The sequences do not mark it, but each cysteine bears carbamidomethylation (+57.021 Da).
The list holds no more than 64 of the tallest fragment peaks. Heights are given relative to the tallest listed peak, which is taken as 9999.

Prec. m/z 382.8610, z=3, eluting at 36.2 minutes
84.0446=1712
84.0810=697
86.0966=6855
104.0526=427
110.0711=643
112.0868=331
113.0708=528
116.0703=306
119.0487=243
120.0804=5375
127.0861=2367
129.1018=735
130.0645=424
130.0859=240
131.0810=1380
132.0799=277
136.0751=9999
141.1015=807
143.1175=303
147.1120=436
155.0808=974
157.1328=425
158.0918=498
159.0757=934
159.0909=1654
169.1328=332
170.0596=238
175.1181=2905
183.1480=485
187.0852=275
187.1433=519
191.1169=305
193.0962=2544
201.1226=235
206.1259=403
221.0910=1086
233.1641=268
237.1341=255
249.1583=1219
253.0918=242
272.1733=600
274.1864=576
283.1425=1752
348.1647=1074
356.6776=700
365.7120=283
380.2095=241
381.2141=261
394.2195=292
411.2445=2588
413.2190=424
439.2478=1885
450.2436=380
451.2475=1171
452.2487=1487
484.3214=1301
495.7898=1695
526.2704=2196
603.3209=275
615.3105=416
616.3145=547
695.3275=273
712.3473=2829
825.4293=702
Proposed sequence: TGYLWDHVR
Probability correct: 99%
Competing matches: none found
Molecular formula: C53H75N15O14 | Bond coverage: 7 of 8 | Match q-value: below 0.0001 | From protein: Peptidase M16C associated domain-containing protein (PHATRDRAFT_232, B7FSD7)
Ion assignments: y1 +R (175.1181), y2 +V (274.1864), y3 +H (411.2445), y3++ (206.1259), y4 +D (526.2704), y5 +W (712.3473), y5++ (356.6776), y6 +L (825.4293), y6++ (413.2190), b2 +TG (159.0757), y1-NH3 (158.0918), y3-NH3 (394.2195), y5-NH3 (695.3275), y5-NH3++ (348.1647), a2 (131.0810), internal GY-CO (193.0962), internal GY (221.0910), internal HV (237.1341), internal DH (253.0918), immonium L/I (86.0966), immonium H (110.0711), immonium R-NH3 (112.0868), immonium Y (136.0751), immonium W (159.0909)

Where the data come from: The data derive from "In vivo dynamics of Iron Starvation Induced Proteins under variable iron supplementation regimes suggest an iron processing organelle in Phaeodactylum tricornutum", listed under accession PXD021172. Taxonomy: Phaeodactylum tricornutum. Experimental condition: material: cells. Digestion: trypsin. Run on Q Exactive Plus.